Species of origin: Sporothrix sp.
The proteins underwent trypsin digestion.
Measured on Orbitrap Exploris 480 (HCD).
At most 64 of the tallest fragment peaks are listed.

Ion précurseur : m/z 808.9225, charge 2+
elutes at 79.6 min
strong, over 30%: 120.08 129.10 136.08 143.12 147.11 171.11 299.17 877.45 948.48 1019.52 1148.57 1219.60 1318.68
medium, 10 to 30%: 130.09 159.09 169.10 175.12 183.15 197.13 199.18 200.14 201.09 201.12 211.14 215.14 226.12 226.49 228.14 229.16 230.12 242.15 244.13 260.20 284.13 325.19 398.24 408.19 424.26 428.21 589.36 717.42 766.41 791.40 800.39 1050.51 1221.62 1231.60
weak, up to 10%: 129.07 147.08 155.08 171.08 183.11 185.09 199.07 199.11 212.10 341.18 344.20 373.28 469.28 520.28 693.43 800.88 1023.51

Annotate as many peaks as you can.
{"147.11": "y1 +K", "260.20": "y2 +L", "373.28": "y3 +L", "589.36": "y5 +SE", "717.42": "y7 +GA", "877.45": "y8 +C[Carbamidomethyl]", "948.48": "y9 +A", "1019.52": "y10 +A", "1148.57": "y11 +E", "1219.60": "y12 +A", "1318.68": "y13 +V", "171.11": "b2 +GL", "299.17": "b3 +Q", "398.24": "b4 +V", "469.28": "b5 +A", "129.10": "y1-H2O", "130.09": "y1-NH3", "143.12": "a2", "129.07": "internal-GA", "200.14": "internal-QV-CO", "201.09": "internal-AE", "228.14": "internal-QV", "242.15": "internal-LQ", "428.21": "internal-QVAE"}

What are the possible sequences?
GLQVAEAAC[Carbamidomethyl]GASELLK [very strong]